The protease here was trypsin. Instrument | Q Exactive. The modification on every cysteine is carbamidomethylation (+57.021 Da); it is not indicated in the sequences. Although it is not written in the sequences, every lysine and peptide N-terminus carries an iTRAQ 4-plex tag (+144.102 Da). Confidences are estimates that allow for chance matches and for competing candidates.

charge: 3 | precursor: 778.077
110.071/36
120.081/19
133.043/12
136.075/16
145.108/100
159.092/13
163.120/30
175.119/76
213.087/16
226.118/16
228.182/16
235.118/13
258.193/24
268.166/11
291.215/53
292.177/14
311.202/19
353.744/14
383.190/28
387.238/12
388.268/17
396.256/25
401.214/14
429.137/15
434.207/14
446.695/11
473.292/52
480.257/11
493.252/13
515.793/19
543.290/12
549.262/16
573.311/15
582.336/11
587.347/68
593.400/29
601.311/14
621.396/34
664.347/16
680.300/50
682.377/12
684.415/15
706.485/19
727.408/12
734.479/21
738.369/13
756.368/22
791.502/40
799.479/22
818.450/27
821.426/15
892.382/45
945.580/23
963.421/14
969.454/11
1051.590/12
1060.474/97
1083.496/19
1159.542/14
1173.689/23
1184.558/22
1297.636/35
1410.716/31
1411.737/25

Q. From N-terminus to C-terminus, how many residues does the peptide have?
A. Peptide length = 20 residues.

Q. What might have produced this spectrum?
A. KGFIGPGIDVPAPDMSTGER (confidence 99%)

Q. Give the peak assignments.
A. {"intact tag": 145.108, "y10": 1060.474, "y1": 175.119, "b9^2": 587.347, "b7^2": 473.292, "y6": 680.300, "y8": 892.382, "b5": 791.502, "b3": 621.396, "a3": 593.400, "PGID internal": 383.190, "b14-NH3^2": 818.450, "b5^2": 396.256, "b9": 1173.689, "b7": 945.580, "b4": 734.479, "a4": 706.485, "F immonium": 120.081, "b3^2": 311.202, "y5": 549.262, "PD internal": 213.087, "y11": 1159.542, "y9": 963.421, "y8^2": 446.695, "IGP internal": 268.166}

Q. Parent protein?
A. Glutamate dehydrogenase 1, mitochondrial (Glud1, P26443), residues 212 to 231.

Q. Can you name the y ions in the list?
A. y1, y5, y6, y8, y9, y10 and y11.

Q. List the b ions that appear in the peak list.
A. b3, b4, b5, b7 and b9.